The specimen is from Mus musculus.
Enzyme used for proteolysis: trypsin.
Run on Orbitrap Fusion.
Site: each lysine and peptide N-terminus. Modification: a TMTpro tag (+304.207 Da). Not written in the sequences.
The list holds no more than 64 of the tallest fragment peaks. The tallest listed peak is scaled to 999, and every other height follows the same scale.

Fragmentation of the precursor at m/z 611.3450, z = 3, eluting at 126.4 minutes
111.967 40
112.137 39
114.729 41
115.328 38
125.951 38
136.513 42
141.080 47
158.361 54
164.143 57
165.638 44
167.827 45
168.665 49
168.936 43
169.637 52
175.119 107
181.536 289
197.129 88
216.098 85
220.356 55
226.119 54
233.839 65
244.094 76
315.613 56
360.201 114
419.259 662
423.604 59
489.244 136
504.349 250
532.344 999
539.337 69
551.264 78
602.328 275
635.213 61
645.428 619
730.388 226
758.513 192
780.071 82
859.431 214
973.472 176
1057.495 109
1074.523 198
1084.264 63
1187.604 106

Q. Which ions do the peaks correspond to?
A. {"y_1 +R": 175.119, "y_3 +NA": 360.201, "y_4 +E": 489.244, "y_5 +L": 602.328, "y_6 +Q": 730.388, "y_7 +E": 859.431, "y_8 +N": 973.472, "y_9 +T": 1074.523, "y_10 +L": 1187.604, "b_1 +N": 419.259, "b_2 +I": 532.344, "b_3 +L": 645.428, "b_4 +L": 758.513, "y_9-NH3": 1057.495, "a_2": 504.349, "int(TN)": 216.098, "int(NE)": 244.094}

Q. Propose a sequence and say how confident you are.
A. NILLTNEQLENAR
Certainty: 0.99